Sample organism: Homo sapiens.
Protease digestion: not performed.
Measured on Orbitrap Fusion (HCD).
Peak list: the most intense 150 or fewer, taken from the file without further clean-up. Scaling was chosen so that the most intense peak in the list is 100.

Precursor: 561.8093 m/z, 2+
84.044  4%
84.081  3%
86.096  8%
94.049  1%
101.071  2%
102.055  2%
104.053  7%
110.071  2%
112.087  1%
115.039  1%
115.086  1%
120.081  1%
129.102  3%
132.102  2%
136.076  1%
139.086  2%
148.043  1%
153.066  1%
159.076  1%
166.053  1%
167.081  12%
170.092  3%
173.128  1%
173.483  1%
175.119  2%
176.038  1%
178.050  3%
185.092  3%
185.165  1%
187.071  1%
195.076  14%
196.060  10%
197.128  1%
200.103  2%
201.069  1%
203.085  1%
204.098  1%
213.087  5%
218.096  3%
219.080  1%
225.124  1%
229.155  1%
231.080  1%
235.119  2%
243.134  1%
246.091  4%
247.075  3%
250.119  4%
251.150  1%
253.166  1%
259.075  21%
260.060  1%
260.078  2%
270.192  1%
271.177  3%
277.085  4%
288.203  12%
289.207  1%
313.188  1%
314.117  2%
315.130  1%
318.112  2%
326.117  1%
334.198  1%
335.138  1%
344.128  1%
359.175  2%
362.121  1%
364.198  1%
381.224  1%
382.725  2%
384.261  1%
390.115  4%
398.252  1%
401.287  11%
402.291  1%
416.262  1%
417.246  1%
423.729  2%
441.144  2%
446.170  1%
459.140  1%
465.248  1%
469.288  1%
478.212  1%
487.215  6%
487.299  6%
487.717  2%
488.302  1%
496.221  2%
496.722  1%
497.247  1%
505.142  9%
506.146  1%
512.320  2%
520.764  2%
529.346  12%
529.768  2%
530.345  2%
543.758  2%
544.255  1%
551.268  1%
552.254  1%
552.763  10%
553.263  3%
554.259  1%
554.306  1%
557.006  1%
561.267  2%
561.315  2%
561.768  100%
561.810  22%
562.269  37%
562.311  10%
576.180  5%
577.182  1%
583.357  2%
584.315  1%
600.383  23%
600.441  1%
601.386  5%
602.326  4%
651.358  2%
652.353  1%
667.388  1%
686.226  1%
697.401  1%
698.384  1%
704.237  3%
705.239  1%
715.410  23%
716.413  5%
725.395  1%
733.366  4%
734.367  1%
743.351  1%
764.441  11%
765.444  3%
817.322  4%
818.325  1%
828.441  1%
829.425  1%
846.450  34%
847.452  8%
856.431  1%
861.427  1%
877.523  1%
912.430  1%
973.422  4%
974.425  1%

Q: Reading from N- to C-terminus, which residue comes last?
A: Leucine or isoleucine (L/I)

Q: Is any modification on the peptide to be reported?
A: No reportable modification.

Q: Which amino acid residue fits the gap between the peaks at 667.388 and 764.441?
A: The residue mass of proline (P) is 97.053, which matches the gap of 97.053.

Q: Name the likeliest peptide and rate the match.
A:
- NMLPHLERI, probability 99%

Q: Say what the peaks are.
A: 561.810 is parent²⁺ | 288.203 is y2 | 764.441 is y6 | 562.311 is parent²⁺ iso1 | 86.096 is imm(L/I) | 104.053 is imm(M) | 246.091 is b2 | 84.044 is imm(E-H2O) | 765.444 is y6 iso1 | 218.096 is a2 | 271.177 is y2-NH3 | 102.055 is imm(E) | 110.071 is imm(H) | 132.102 is y1 | 382.725 is y6²⁺ | 359.175 is b3 | 512.320 is y4-H2O | 877.523 is y7 | 667.388 is y5 | 112.087 is imm(R-NH3) | 270.192 is y2-H2O | 417.246 is y3 | 334.198 is y5²⁺ | 289.207 is y2 iso1
Looks chimeric with: EM[+15.9949]MDAQLRL, charge 2, m/z 561.77; its peaks: 277.085 is b2 | 401.287 is y3 | 529.346 is y4 | 600.383 is y5 | 715.410 is y6 | 846.450 is y7